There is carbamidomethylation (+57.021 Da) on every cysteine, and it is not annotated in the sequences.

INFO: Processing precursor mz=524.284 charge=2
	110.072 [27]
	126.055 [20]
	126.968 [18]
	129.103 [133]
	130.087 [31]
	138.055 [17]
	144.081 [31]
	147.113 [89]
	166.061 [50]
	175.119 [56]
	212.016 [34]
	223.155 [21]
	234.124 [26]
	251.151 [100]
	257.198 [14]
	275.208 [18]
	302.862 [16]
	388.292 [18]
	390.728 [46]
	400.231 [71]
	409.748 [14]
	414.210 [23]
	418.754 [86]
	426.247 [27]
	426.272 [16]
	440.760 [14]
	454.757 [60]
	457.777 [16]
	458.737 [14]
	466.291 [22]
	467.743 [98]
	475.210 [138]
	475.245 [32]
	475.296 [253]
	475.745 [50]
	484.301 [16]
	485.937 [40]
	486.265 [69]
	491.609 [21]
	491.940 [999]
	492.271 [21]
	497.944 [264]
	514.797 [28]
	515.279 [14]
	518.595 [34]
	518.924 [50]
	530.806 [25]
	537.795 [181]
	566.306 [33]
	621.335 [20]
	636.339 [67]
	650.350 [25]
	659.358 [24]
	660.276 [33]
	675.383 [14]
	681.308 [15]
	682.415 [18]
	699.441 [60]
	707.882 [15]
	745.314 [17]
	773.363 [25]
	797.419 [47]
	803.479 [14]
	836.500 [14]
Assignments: 110.072 -> H immonium, 129.103 -> y1-H2O, 130.087 -> y1-NH3, 147.113 -> y1, 223.155 -> a2, 251.151 -> b2, 257.198 -> y2-H2O, 275.208 -> y2, 388.292 -> y3, 418.754 -> y7-H3PO4 2+, 458.737 -> y7-H2O 2+, 467.743 -> y7 2+, 475.296 -> parent-H3PO4 2+, 515.279 -> parent-H2O 2+, 660.276 -> b5, 675.383 -> b6-H3PO4, 699.441 -> y6-H3PO4, 773.363 -> b6, 797.419 -> y6, 803.479 -> b7-H3PO4, 836.500 -> y7-H3PO4
Best match: IHS(+79.97)EILKK
Certainty: very strong
Close rivals: none close
Mods: phosphorylation on S3 | Calculated monoisotopic mass: 1046.5525 Da | Cleavages seen: 5 of 7 | Measured neutral mass: 1046.553 Da | Order not shown by the fragments: S3-I5

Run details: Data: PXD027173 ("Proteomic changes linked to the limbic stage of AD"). This sample is of Homo sapiens origin. The sample: material: brain tissue, entorhinal cortex; clinical group: Alzheimer's disease (Braak stage III-IV); extract: Fe(III)-IMAC phosphopeptide enrichment. Digestion protease: trypsin. Data were collected with HCD fragmentation on Q Exactive HF.